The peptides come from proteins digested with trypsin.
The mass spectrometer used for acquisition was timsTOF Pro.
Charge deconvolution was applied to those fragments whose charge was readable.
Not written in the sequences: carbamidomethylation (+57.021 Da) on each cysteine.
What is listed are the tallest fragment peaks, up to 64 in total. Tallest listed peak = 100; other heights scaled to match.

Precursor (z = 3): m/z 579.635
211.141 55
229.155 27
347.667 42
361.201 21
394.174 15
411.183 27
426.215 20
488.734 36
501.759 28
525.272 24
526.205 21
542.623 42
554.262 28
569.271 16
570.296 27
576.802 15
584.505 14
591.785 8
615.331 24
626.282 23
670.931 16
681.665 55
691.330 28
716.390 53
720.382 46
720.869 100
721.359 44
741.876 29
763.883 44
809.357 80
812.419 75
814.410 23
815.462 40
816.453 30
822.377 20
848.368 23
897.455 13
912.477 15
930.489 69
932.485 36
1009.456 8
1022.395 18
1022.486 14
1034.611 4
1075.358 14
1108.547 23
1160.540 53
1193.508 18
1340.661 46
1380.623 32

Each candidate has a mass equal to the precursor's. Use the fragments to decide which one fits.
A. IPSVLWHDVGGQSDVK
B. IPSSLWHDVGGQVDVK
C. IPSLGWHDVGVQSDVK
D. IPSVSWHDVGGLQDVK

Option D.

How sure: 99%
Assignments: {"361.201": "y3 +DVK", "716.390": "y7", "815.462": "y8 +V", "930.489": "y9 +D", "1340.661": "y12 +SWH", "720.382": "y13^2+ +V", "763.883": "y14^2+ +S", "812.419": "y15^2+ +P", "211.141": "b2 +IP", "229.155": "y2-17", "912.477": "y9-18", "525.272": "y10-18^2+", "526.205": "int(SWHD)"}